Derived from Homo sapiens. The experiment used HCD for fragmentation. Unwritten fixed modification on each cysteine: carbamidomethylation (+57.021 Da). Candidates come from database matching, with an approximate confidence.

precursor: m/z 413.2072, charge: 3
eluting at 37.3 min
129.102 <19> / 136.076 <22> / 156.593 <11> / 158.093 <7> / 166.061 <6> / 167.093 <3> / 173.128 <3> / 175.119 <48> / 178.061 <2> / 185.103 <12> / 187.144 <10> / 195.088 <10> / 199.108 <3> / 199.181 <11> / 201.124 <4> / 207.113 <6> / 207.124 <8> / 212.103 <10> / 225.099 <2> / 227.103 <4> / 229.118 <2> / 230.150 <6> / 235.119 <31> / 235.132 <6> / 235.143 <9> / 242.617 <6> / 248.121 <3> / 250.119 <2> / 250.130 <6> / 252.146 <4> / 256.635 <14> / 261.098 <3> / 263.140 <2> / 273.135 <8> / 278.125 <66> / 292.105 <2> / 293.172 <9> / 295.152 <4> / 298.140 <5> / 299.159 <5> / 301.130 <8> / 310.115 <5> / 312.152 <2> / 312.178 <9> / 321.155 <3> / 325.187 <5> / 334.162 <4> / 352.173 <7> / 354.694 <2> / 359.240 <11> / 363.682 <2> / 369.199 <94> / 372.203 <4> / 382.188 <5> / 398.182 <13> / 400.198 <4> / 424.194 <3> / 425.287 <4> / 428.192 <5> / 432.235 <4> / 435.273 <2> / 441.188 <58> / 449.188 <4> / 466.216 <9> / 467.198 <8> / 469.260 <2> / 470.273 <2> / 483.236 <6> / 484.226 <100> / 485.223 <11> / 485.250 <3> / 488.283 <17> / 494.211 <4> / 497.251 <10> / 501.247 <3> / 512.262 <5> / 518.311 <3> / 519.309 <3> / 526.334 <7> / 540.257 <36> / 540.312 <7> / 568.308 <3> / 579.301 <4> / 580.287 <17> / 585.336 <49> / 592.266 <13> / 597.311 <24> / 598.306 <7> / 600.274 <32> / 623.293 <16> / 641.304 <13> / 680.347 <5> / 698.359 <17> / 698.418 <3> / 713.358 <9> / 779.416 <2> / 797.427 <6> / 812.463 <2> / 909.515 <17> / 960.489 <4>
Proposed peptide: [Carbamyl]-PHYVTLDGHR
How sure: very high
Alternatives: none
Chemical formula: C54H80N18O16
Theoretical neutral mass: 1236.6000 Da
Error: -0.2 ppm
Bond coverage: 8 of 9
Species: Homo sapiens
Neutral mass: 1236.600 Da
Residues whose order the peaks leave open: P1-H2
Fragment assignments:
136.076  immonium Y
156.593  y2++
158.093  y1-NH3
167.093  int(GH-CO)
173.128  int(VT-CO)
175.119  y1
185.103  y3++
195.088  int(GH)
201.124  int(VT)
229.118  int(LD)
235.143  int(YV-CO)
242.617  y4++
250.130  a2
263.140  int(YV)
273.135  int(HY-CO)
278.125  b2
295.152  y2-NH3
299.159  y5++
301.130  int(HY)
310.115  int(DGH)
312.152  b5-H2O++
312.178  y2
321.155  b5++
352.173  y3-NH3
369.199  y3
400.198  int(HYV)
441.188  b3
466.216  y4-H2O
467.198  y4-NH3
484.226  y4
501.247  int(HYVT)
512.262  a4
540.257  b4
579.301  y5-H2O
580.287  y5-NH3
597.311  y5
623.293  b5-H2O
641.304  b5
680.347  y6-H2O
698.359  y6
779.416  y7-H2O
797.427  y7
960.489  y8